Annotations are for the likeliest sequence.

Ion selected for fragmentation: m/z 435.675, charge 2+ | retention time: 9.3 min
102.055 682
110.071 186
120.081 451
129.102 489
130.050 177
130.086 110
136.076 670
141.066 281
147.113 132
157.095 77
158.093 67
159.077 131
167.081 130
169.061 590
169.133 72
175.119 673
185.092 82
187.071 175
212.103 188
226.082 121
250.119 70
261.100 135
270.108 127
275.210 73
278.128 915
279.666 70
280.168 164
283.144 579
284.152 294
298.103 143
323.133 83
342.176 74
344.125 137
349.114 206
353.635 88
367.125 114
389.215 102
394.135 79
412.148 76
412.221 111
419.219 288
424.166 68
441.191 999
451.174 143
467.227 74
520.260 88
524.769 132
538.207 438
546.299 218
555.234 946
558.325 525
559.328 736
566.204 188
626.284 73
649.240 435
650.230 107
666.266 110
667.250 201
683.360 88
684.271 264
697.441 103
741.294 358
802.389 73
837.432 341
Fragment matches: 175.119 y1 +R; 278.128 y2 +C; 441.191 y3 +Y; 555.234 y4 +N; 684.271 y5 +E; 741.294 y6 +G; 187.071 b2 +EG; 158.093 y1-NH3; 261.100 y2-NH3; 424.166 y3-NH3; 538.207 y4-NH3; 666.266 y5-H2O; 667.250 y5-NH3; 169.061 b2-H2O; 298.103 b3-H2O; 412.148 b4-H2O; 102.055 a1; 159.077 a2; 136.076 immonium Y
Likeliest peptide: EGENYCR
Confidence: 99%
PTMs: none
Formula: C34H51N11O14S
Bond coverage: 6 of 6
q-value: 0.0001
From protein: Tetratricopeptide TPR_2 repeat protein (Amuc_0544, B2UP12)
Protein positions: 121-127
Protein's organism: Akkermansia muciniphila
Neutral mass: 869.335 Da

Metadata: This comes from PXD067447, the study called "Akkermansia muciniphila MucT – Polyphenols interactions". Organism: Akkermansia muciniphila ATCC BAA-835. Recorded for this sample: strain: MucT (ATCC BAA-835); material: cells; medium: basal medium; treatment: vehicle control; time: 21 h. The proteins were cleaved with trypsin. MS2 spectra: HCD, acquired on Orbitrap Exploris 480.